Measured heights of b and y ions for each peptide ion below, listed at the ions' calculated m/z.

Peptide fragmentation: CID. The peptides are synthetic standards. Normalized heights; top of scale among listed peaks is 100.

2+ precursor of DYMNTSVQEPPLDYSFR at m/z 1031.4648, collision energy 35
322.187,0.4 (y2)
409.219,2.2 (y3)
410.138,0.7 (b3)
524.181,0.6 (b4)
562.275,0.1 (y9++)
572.283,5.7 (y4)
625.229,2.8 (b5)
626.304,0.8 (y10++)
675.838,0.1 (y11++)
687.310,8.4 (y5)
712.261,1.8 (b6)
719.354,0.1 (y12++)
769.878,0.1 (y13++)
800.394,0.4 (y6)
811.329,5.3 (b7)
826.899,2.2 (y14++)
892.420,3.4 (y15++)
897.446,2.7 (y7)
939.388,4.0 (b8)
973.951,0.5 (y16++)
994.499,100.0 (y8)
1068.430,30.4 (b9)
1123.542,15.7 (y9)
1165.483,0.8 (b10)
1251.600,19.4 (y10)
1262.536,0.2 (b11)
1350.669,5.9 (y11)
1375.620,4.6 (b12)
1437.701,6.1 (y12)
1490.647,2.3 (b13)
1538.749,2.1 (y13)
1653.710,2.7 (b14)
1740.742,1.0 (b15)
1783.832,0.1 (y15)
1887.811,0.7 (b16)

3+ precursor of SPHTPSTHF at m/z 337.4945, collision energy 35
152.076,0.2 (y2++)
161.579,0.9 (b3++)
166.086,27.6 (y1)
185.092,2.2 (b2)
212.103,17.4 (b4++)
260.629,4.0 (b5++)
294.642,67.4 (y5++)
304.145,9.6 (b6++)
322.151,27.9 (b3)
345.166,9.9 (y6++)
354.669,4.2 (b7++)
404.193,14.8 (y3)
413.696,35.5 (y7++)
423.199,40.9 (b4)
462.222,100.0 (y8++)
491.225,15.5 (y4)
520.251,0.1 (b5)
588.278,23.9 (y5)
607.283,0.2 (b6)
689.325,1.9 (y6)
708.331,0.2 (b7)

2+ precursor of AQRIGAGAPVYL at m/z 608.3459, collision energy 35
200.103,1.4 (b2)
295.165,31.0 (y2)
299.177,0.2 (b6++)
356.204,4.4 (b3)
363.206,1.0 (b8++)
394.234,3.0 (y3)
411.733,1.8 (b9++)
461.267,10.3 (b10++)
469.288,8.4 (b4)
491.286,55.9 (y4)
526.310,5.3 (b5)
542.799,100.0 (b11++)
562.324,8.0 (y5)
572.827,2.8 (y11++)
597.347,6.6 (b6)
619.345,1.0 (y6)
654.368,2.7 (b7)
690.382,2.6 (y7)
725.405,63.4 (b8)
747.404,5.7 (y8)
822.458,0.9 (b9)
860.488,2.6 (y9)
921.526,43.3 (b10)
1016.589,3.6 (y10)
1084.590,2.1 (b11)